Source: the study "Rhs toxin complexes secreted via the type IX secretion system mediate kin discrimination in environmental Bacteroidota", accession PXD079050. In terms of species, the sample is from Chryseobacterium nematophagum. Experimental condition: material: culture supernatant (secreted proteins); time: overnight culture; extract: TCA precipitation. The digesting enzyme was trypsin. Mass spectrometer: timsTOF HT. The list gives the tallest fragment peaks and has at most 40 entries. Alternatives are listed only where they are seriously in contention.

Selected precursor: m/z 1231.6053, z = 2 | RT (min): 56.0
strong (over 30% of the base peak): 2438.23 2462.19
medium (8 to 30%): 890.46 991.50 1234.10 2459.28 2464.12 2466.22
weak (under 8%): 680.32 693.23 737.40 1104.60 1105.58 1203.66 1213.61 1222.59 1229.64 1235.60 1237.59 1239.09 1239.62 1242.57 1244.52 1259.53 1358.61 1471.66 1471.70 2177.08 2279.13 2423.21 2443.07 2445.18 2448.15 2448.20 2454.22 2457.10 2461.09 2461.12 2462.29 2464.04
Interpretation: SNSSDDSPLENLVLTPLPDGTYK [0.90]
Error: +4.1 ppm; Cleavages seen: 6 of 22; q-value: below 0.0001; Observed mass: 2461.196 Da; Order not shown by the fragments: S1-S7, P8-L12, P16-L17, P18-K23
Explained peaks:
* 680.32 = y6
* 693.23 = b7
* 890.46 = y8
* 991.50 = y9
* 1104.60 = y10
* 1203.66 = y11
* 1222.59 = p-H2O^2
* 1259.53 = b12
* 1358.61 = b13
* 1471.70 = b14
* 2462.19 = p